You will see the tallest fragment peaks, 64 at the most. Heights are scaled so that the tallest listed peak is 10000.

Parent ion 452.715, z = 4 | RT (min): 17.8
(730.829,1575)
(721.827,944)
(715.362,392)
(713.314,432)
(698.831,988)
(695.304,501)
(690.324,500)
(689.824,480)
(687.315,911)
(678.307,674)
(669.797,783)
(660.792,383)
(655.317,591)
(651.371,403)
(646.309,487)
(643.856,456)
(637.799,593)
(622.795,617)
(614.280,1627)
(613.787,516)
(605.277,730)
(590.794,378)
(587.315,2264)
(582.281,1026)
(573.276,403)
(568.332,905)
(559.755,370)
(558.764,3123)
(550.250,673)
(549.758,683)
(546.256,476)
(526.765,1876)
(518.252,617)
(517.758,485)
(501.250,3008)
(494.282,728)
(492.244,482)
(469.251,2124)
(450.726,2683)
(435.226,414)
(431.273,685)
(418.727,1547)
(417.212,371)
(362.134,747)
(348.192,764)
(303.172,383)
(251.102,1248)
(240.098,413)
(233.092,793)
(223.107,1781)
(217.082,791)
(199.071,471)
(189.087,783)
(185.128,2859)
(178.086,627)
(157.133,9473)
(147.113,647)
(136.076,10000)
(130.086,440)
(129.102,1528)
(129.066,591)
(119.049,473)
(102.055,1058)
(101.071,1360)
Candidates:
#1 AIYSEQDTGQM[+15.9949]HRQK (near certain, 99%)
Modifications: oxidation on M11
Chemical formula: C74H118N24O27S
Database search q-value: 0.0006
Source protein: Pyruvate carboxylase, mitochondrial (PC, P11498)
Neutral mass: 1806.831 Da
Specificity: one end was not made by the enzyme
Order not fixed by the main ion series: A1-I2, G9-Q10, R13-Q14
Peak identities:
136.076	imm Y
157.133	a2
558.764	y9^2
501.250	y8^2
185.128	b2
450.726	y7^2
469.251	y8-64^2
526.765	y9-64^2
223.107	int. YS-28
614.280	y10-17^2
730.829	y12^2
418.727	y7-64^2
129.102	y1-18
101.071	imm Q
251.102	int. YS
102.055	imm E
698.831	y12-64^2
721.827	y12-18^2
687.315	y11^2
568.332	y4
233.092	int. YS-18
217.082	int. SE
189.087	int. SE-28
348.192	b3
431.273	y3
549.758	y9-18^2
678.307	y11-18^2
550.250	y9-17^2
147.113	y1
622.795	y10^2
655.317	y11-64^2
613.787	y10-18^2
492.244	y8-18^2
546.256	b5-18
199.071	int. SE-18
130.086	y1-17
435.226	b4
651.371	y5-64
715.362	y5
590.794	y10-64^2
417.212	b4-18

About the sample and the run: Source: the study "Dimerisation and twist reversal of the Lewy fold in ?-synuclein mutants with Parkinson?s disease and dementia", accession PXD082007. Sampled organism(s): Homo sapiens. Experimental condition: material: brain; extract: sarkosyl-insoluble fraction; method: label-free LC-MS/MS, Q Exactive Plus. Protease: trypsin. Fragmentation mode: HCD.